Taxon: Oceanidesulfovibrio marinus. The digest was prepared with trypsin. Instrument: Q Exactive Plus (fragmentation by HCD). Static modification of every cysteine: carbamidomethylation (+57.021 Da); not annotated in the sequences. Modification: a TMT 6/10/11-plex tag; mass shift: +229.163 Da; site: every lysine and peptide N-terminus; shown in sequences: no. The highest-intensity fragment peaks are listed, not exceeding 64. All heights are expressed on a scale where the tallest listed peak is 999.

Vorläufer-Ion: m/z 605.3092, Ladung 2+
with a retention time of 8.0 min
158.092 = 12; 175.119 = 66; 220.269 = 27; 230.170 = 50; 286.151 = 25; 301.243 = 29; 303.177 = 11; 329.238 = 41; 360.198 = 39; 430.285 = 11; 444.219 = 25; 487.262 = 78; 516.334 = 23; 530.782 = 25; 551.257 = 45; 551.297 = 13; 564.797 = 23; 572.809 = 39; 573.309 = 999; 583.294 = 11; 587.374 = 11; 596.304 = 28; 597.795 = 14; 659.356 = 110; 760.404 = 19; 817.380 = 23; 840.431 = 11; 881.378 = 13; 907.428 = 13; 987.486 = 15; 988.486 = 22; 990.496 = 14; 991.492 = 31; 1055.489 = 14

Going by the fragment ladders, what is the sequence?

The neutral mass is 1208.604 Da for the 2+ precursor at m/z 605.3092.

With water plus a proton (19.018) as the starting point, the y ladder from the C-terminus reads:
y1 175.119: +156.101 = R
y2 303.177: +128.058 = Q
y4 551.257: +248.080 = a gap that fits M(+15.99) + T (order open)
y ion 881.378: +330.121 = a stretch of undetermined residues
Remaining mass between the last y ion and MH+: 328.23 = V with the terminal +229.16

b ions in order from the N-terminus, measured from a proton (1.007):
b1 329.238: +328.231 = V with the terminal +229.16
b2 430.285: +101.047 = T
b4 659.356: +229.071 = a gap that fits D + N (order open)
b5 760.404: +101.048 = T
Mass difference, last b ion to MH+ minus H2O: 431.20 = a stretch of undetermined residues

b 760.404 plus y 303.177 differs from the neutral mass plus two protons by 147.04 = M(+15.99)

Result: VT<gap 229.071>TM[+15.9949]QR, incomplete where a mass is shown.

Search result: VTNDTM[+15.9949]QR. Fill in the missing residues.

229.071: ND, 229.070 by calculation
Calculated mass 1208.602 Da; observed 1208.604 Da.

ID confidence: very strong
Fragment assignments: 158.092 y1-NH3, 175.119 y1, 230.170 tag ion, 286.151 y2-NH3, 301.243 a1, 303.177 y2, 329.238 b1, 430.285 b2, 487.262 y4-CH4SO, 516.334 a3, 551.257 y4, 573.309 p-CH4SO^2, 596.304 p-H2O^2, 659.356 b4, 760.404 b5, 817.380 y7-CH4SO, 881.378 y7